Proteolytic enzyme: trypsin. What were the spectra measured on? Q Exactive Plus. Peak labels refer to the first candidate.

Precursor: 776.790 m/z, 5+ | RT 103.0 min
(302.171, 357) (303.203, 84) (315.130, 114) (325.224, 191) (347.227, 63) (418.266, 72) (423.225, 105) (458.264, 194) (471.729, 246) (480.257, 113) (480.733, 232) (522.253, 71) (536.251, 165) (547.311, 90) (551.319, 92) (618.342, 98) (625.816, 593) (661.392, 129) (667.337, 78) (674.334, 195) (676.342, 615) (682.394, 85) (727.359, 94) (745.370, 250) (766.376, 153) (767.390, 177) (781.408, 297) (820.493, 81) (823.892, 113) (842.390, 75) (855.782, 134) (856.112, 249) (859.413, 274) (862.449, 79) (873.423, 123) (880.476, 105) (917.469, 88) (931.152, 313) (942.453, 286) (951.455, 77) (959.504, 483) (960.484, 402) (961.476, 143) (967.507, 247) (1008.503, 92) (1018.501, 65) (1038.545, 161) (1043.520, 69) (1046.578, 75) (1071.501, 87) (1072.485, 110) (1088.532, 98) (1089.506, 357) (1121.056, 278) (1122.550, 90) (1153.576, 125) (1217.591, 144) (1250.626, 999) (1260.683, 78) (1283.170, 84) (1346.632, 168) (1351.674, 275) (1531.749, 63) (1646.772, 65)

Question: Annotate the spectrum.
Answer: [(347.227, "y_3"), (418.266, "y_4"), (547.311, "y_5"), (676.342, "y_6"), (862.449, "y_8"), (959.504, "y_9"), (480.257, "y_9++"), (1088.532, "y_10"), (1217.591, "y_11"), (1346.632, "y_12"), (1531.749, "y_14"), (766.376, "y_14++"), (1646.772, "y_15"), (823.892, "y_15++"), (873.423, "y_16++"), (1121.056, "y_21++"), (1283.170, "y_24++"), (855.782, "y_24+++"), (931.152, "y_26+++"), (458.264, "b_4"), (674.334, "b_6"), (745.370, "b_7"), (859.413, "b_8"), (480.733, "b_9++"), (1089.506, "b_10"), (1018.501, "b_19++"), (727.359, "b_7-H2O"), (842.390, "b_8-NH3"), (942.453, "b_9-H2O"), (471.729, "b_9-H2O++"), (1071.501, "b_10-H2O"), (1072.485, "b_10-NH3"), (536.251, "b_10-H2O++"), (315.130, "internal EAN"), (325.224, "internal PVK"), (423.225, "internal PEPV"), (551.319, "internal PEPVK"), (856.112, "y_24+++ M+1")]

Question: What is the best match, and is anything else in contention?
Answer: KTEVSEANTEPEPVKPEGLVVN[+0.9840]GKEEEPSVEEALSK (firm)

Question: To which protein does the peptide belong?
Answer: Beta-adducin (Add2, Q9QYB8), residues 628 to 663.

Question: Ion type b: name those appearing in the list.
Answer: b4, b6, b7, b8, b9, b10 and b19.

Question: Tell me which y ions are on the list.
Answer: y3, y4, y5, y6, y8, y9, y10, y11, y12, y14, y15, y16, y21, y24 and y26.